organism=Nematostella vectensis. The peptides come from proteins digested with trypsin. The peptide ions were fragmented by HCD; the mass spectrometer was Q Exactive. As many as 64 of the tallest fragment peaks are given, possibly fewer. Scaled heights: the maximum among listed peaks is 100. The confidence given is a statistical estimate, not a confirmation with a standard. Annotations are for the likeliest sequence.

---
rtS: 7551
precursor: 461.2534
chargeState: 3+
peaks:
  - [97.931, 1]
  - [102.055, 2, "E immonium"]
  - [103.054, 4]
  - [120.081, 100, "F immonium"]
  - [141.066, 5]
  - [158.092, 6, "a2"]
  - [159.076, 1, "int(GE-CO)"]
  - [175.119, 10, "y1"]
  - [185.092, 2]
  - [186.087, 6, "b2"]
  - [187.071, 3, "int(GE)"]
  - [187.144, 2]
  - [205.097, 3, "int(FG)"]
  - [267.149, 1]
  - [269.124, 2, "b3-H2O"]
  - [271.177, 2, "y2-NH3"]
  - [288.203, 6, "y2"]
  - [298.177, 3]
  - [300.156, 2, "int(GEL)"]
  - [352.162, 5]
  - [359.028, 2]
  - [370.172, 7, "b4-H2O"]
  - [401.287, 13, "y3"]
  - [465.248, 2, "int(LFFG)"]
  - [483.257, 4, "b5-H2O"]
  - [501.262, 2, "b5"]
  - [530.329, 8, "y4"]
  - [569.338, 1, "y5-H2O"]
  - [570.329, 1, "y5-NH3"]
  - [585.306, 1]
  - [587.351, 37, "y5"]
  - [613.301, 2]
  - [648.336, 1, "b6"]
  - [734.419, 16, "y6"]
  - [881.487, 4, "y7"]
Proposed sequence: NATTLFFGELLR - 0.99
Theoretical neutral mass: 1380.7402 Da; Precursor mass error: -1.3 ppm; Explained intensity: 89%; Bond coverage: 8 of 11; Source protein: 4Fe-4S ferredoxin-type domain-containing protein (NEMVEDRAFT_v1g111058, A7SAJ7); Residues: 27-38; Precursor neutral mass: 1380.738 Da; Order not fixed by the main ion series: N1-A2, T3-L5